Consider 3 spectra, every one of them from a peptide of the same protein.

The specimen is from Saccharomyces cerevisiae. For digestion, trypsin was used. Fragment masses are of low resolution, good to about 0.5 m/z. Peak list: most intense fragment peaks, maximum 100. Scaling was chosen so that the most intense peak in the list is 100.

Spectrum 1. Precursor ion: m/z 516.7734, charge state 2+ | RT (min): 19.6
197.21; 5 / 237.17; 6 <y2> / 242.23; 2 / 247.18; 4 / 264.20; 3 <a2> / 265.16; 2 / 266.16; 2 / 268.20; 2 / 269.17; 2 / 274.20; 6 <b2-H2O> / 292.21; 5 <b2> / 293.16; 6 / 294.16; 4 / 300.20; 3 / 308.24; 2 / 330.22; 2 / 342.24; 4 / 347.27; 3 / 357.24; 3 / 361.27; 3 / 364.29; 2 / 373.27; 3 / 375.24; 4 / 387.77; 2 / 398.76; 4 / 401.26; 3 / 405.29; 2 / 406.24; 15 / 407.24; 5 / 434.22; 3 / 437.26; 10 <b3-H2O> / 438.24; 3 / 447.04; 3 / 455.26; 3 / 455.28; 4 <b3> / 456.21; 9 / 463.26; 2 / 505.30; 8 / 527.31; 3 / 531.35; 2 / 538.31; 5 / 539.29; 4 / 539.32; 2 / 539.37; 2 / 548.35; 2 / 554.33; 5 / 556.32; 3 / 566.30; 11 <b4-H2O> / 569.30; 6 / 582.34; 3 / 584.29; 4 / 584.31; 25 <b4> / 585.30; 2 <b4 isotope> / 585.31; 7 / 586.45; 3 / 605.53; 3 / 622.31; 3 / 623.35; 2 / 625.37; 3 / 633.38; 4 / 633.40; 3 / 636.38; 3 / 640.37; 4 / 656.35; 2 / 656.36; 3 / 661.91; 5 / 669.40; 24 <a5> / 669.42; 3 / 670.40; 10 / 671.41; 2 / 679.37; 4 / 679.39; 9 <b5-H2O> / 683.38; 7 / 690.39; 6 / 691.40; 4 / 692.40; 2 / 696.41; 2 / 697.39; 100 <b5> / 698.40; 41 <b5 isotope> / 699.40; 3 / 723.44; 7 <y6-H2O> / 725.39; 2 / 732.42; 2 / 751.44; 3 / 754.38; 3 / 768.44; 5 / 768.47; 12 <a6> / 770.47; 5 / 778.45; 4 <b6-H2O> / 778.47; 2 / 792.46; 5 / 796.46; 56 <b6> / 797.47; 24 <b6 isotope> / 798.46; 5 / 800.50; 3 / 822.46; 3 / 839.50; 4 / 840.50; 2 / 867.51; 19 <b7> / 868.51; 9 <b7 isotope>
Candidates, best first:
* KYYEIVAF [very strong]

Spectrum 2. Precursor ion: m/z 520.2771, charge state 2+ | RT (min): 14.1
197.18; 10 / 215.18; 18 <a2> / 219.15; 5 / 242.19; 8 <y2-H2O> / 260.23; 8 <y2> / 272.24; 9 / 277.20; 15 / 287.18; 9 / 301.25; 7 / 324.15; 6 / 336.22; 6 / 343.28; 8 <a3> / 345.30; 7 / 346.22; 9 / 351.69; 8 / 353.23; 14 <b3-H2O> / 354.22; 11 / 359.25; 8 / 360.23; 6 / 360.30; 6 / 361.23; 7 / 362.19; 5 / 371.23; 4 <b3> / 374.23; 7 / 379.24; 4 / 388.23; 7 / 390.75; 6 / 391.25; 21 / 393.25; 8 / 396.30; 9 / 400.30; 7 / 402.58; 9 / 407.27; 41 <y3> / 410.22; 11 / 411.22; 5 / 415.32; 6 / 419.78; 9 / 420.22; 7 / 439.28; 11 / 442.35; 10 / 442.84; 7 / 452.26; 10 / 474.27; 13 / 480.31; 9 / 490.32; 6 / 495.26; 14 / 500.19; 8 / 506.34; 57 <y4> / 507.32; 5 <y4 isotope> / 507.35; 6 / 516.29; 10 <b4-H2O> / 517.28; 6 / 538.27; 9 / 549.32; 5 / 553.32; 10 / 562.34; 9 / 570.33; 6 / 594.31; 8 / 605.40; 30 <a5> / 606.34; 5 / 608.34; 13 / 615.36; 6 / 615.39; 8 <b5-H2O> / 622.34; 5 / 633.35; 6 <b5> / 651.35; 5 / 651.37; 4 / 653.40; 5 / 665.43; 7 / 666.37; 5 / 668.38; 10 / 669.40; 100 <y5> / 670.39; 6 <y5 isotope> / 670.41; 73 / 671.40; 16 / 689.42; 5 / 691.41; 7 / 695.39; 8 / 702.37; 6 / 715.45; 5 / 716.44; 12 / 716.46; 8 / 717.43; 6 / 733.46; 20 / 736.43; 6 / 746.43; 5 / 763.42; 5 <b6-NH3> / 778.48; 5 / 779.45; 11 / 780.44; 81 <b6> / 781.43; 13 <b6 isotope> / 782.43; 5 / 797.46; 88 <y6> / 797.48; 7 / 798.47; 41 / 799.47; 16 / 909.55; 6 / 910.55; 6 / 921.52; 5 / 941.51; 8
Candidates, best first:
* EIQYVM(ox)LK [very strong]

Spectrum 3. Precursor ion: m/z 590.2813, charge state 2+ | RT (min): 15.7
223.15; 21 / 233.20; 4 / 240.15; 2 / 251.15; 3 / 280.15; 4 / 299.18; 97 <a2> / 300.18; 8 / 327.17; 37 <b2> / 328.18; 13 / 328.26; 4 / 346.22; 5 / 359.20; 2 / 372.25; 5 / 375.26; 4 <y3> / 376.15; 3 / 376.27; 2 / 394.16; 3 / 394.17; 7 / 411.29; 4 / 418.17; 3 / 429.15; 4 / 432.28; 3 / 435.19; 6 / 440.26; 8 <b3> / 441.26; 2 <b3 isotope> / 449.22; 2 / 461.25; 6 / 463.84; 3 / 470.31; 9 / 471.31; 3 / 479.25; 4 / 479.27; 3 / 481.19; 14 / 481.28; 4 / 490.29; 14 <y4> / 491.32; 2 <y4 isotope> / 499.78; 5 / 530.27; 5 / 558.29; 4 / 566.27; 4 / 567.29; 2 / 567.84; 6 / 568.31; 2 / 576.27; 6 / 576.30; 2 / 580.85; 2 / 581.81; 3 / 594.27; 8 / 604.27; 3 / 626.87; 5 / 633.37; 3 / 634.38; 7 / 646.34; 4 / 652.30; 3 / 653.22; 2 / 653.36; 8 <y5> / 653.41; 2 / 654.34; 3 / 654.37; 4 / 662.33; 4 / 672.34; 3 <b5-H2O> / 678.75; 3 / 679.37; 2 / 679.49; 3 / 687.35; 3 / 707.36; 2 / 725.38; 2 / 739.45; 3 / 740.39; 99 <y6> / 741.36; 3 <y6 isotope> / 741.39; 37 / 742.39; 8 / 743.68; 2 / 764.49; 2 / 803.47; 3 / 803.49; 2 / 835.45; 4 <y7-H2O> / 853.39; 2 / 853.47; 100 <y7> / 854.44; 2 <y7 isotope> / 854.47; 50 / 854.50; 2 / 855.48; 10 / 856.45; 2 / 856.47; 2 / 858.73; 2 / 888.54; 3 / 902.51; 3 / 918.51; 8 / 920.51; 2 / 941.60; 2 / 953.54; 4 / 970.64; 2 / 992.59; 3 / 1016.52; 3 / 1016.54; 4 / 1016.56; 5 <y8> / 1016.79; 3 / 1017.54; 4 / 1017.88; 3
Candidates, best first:
* YYISYDDLK [very strong]

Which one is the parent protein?
Vacuolar transporter chaperone complex subunit 4 (VTC4, P47075).

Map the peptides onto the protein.
YYISYDDLK (18-26), EIQYVMLK (341-348), KYYEIVAF (575-582).

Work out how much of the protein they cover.
Sequence coverage: 25/721 residues, 3%.